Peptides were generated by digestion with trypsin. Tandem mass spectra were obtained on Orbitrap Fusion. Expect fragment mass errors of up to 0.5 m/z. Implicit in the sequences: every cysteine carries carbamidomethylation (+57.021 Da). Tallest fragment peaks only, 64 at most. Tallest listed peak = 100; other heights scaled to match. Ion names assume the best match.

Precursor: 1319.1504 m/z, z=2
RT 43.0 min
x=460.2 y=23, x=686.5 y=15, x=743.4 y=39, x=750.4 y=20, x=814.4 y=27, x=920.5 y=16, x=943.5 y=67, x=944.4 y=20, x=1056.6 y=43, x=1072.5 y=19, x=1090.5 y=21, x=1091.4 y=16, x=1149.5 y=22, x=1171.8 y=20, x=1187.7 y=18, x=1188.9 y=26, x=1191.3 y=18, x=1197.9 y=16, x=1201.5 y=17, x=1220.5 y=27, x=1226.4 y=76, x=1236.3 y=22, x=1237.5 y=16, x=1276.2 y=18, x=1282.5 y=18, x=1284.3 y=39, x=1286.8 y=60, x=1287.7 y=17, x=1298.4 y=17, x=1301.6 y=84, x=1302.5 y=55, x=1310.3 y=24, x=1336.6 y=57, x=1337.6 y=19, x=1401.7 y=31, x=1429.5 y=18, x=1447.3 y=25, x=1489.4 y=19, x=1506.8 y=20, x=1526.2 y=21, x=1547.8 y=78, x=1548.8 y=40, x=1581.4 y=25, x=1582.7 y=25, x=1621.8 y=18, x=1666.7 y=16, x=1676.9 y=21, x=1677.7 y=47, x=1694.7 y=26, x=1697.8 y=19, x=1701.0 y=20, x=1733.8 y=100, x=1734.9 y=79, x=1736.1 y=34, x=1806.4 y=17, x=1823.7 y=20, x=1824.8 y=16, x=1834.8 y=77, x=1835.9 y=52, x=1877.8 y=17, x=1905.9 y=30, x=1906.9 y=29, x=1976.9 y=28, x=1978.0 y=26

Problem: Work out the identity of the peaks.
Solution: 460.2 = y4, 686.5 = y6, 743.4 = y7, 814.4 = y8, 943.5 = y9, 1056.6 = y10, 1187.7 = y11, 1301.6 = y12, 1547.8 = y14, 1676.9 = y15, 1733.8 = y16, 1834.8 = y17, 1905.9 = y18, 1976.9 = y19, 1197.9 = y23++, 1226.4 = y24++, 1090.5 = b12, 1237.5 = b13, 1336.6 = b14, 1694.7 = b17, 1823.7 = b18, 1072.5 = b12-H2O, 1220.5 = b13-NH3, 1677.7 = b17-NH3, 1877.8 = b19-NH3, 1666.7 = a17, 1310.3 = prec-H2O++, 1091.4 = b12 isotope, 1302.5 = y12 isotope, 1337.6 = b14 isotope, 1548.8 = y14 isotope, 1734.9 = y16 isotope, 1824.8 = b18 isotope, 1835.9 = y17 isotope, 1906.9 = y18 isotope, 1978.0 = y19 isotope

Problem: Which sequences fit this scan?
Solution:
  DAGVGFNAATGEFVNMIEAGIIDPTK (confidence 99%)

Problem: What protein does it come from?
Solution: Chaperonin GroEL (groEL, A0AAC9W3R0), residues 472 to 497; it is shared, with other genes numbering 1.

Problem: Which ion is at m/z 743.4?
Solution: The identity of the m/z 743.4 peak is y7: the last 7 residues (GIIDPTK), charge 1+.